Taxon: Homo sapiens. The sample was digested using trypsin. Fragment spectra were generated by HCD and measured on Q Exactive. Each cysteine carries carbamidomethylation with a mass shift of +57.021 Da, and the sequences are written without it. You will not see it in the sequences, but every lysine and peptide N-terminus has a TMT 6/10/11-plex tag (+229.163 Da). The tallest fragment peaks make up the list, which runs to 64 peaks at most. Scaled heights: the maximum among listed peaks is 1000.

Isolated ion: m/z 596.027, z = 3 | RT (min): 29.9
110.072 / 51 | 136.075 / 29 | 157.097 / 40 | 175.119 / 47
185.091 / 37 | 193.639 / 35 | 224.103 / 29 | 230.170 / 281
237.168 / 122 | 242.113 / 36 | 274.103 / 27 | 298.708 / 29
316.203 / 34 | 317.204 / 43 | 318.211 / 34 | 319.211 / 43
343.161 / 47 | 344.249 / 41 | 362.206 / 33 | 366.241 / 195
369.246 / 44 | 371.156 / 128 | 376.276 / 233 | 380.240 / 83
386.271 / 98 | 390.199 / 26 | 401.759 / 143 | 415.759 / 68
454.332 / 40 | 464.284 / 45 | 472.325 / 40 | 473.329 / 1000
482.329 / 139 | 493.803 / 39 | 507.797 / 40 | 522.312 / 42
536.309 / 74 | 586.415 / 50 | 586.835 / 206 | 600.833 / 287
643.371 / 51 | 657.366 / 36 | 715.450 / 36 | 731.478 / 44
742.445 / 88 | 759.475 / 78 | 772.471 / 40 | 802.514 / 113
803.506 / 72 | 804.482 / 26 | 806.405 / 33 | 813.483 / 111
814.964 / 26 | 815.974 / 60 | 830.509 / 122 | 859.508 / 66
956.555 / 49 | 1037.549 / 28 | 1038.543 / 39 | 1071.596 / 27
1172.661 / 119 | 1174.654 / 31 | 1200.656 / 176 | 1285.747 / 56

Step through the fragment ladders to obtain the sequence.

Neutral mass 1785.059 Da (precursor m/z 596.027, 3+).

y-ion series, C-terminus onward, starting at 19.018 (water plus a proton):
y1 376.276: +357.258 = K(+229.16)
y2 473.329: +97.053 = P
y3 586.415: +113.086 = L/I
y4 715.450: +129.035 = E
y5 772.471: +57.021 = G
y6 859.508: +87.037 = S
y7 956.555: +97.047 = P
Remainder from the last y ion to MH+: 829.51 = residues left unassigned

b series from the N-terminal end, starting value H+ (1.007):
b1 386.271: +385.264 = R with the terminal +229.16
b? 759.475: +373.204 = residues left unassigned
b? 830.509: +71.034 = A
b? 1200.656: +370.147 = residues left unassigned
Between the last b ion and the whole peptide (MH+ - H2O): 567.40 = residues left unassigned

Partial sequence: R[373.204]APSGELPK. L is written for L/I.

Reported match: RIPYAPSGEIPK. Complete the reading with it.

The gap of 373.204 is IPY, calculated 373.200.
Whole peptide: calculated 1785.055 Da, measured 1785.059.

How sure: confident, 99%
Peak assignments:
  136.075 immonium Y
  157.097 internal PS-CO
  185.091 internal PS
  193.639 b1^2
  224.103 internal PSG-H2O
  230.170 tag ion
  237.168 y2^2
  242.113 internal PSG
  274.103 internal SGE
  298.708 b3^2
  371.156 internal PSGE
  376.276 y1
  380.240 b4^2
  386.271 b1
  415.759 b5^2
  464.284 b6^2
  473.329 y2
  482.329 b2-NH3
  507.797 b7^2
  536.309 b8^2
  586.415 y3
  586.835 y9-H2O^2
  600.833 b9^2
  715.450 y4
  731.478 a4
  742.445 b4-NH3
  759.475 b4
  772.471 y5
  802.514 a5
  813.483 b5-NH3
  830.509 b5
  859.508 y6
  956.555 y7
  1172.661 y9-H2O
  1200.656 b9